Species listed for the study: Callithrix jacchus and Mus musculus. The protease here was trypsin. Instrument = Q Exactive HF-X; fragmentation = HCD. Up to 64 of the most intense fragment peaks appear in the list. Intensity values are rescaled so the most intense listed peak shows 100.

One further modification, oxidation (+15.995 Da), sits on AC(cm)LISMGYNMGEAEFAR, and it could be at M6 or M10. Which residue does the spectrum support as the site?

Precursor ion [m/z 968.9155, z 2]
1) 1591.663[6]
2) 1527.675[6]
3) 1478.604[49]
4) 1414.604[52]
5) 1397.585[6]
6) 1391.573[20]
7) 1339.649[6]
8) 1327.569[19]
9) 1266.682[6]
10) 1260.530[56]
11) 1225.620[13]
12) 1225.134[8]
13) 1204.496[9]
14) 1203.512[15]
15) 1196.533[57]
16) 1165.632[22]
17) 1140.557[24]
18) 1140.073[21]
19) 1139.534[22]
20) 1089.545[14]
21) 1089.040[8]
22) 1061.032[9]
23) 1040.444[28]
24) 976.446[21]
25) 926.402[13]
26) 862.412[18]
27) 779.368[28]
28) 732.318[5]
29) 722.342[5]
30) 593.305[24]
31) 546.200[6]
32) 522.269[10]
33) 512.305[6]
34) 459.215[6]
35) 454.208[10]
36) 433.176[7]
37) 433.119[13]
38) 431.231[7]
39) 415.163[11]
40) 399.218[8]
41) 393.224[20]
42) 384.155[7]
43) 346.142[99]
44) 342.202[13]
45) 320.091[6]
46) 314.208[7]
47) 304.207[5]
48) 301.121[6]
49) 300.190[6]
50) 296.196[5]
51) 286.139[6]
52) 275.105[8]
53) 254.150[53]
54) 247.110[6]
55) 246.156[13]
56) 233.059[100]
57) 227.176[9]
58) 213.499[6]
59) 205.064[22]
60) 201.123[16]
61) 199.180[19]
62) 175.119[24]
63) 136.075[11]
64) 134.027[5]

Take y9 at 1040.444, y10 at 1203.512 and y11 at 1260.530: this evidence fits M10 and not M6. It sits on M10: AC(cm)LISMGYNM(ox)GEAEFAR.

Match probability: 99%
Peak annotations:
y1	175.119
y2	246.156
y3	393.224
y4	522.269
y5	593.305
y6	722.342
y7	779.368
y8	926.402
y9	1040.444
y10	1203.512
y11	1260.530
y12	1391.573
y13	1478.604
b2	233.059
b3	346.142
y9-CH4SO	976.446
y11-CH4SO	1196.533
y12-CH4SO	1327.569
y13-CH4SO	1414.604
a2	205.064
internal-LI-CO	199.180
internal-IS	201.123
internal-LI	227.176
internal-C(cm)L-CO	247.110
internal-C(cm)L	275.105
internal-LIS-H2O	296.196
internal-LIS	314.208
imm(Y)	136.075